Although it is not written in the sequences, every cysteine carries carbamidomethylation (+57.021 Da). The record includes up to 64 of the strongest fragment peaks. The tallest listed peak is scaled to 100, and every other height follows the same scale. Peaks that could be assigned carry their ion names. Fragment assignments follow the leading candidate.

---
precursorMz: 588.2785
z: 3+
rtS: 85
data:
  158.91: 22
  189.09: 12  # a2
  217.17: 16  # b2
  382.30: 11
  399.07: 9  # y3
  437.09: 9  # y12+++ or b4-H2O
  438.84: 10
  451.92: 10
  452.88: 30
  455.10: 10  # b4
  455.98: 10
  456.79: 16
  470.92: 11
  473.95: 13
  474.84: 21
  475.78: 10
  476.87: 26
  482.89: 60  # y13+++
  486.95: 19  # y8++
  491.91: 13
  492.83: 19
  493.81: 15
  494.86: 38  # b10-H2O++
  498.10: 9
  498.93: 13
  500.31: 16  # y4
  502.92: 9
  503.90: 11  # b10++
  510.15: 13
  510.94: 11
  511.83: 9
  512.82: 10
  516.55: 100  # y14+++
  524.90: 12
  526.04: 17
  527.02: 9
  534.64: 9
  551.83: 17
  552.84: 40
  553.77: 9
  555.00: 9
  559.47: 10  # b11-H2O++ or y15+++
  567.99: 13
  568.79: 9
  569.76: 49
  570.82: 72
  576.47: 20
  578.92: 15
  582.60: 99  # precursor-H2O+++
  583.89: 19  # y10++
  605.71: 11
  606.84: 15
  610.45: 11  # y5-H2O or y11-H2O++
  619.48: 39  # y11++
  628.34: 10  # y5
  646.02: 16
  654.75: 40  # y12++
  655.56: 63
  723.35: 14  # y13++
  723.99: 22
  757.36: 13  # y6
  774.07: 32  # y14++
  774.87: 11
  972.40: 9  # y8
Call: SETHAAGHSQEKTHSR (99%)
Molecular formula: C70H111N27O27; Share of listed intensity explained: 44%; Backbone bonds with an ion: 10 of 15; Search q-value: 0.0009; Protein: Secretogranin-1 (CHGB, P05060); Residues: 217-232

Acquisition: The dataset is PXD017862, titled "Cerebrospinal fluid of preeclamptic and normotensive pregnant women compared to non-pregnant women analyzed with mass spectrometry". The sample under study is from Homo sapiens. Experimental condition: material: cerebrospinal fluid. The peptides result from digestion with trypsin. Spectra from Orbitrap Fusion Lumos, fragmentation method HCD. Fragment m/z values are accurate only to about 0.5.